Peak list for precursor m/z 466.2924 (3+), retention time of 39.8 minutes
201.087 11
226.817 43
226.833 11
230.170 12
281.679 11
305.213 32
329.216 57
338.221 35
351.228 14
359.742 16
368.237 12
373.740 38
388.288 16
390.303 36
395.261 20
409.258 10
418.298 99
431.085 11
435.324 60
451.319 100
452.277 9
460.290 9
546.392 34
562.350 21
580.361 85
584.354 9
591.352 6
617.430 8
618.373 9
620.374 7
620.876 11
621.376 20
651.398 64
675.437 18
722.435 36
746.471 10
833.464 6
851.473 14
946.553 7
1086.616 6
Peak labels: 451.319 -> y1 +K[TMTpro], 580.361 -> y2 +E, 651.398 -> y3 +A, 722.435 -> y4 +A, 851.473 -> y5 +E, 546.392 -> b2 +LK[TMTpro], 675.437 -> b3 +E, 338.221 -> b3++, 746.471 -> b4 +A, 373.740 -> b4++, 409.258 -> b5++ +A, 946.553 -> b6 +E, 562.350 -> y2-H2O, 281.679 -> y2-H2O++, 833.464 -> y5-H2O, 329.216 -> b3-H2O++, 460.290 -> p-H2O+++, 201.087 -> int EA, 305.213 -> tag ion
Best candidate: LK[TMTpro]EAAEK[TMTpro]
Match confidence: 0.98
Modifications: a TMTpro tag on K2 and a TMTpro tag on K7
Molecular formula: C50[13C]14H111N11[15N]4O18
Precursor error: -2.1 ppm
Matched intensity: 58%
Protein: Chaperone protein DnaK (dnaK, Q6MNF8)
Organism: Bdellovibrio bacteriovorus

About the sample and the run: Protein cleavage by trypsin. Acquisition was done on Orbitrap Fusion Lumos.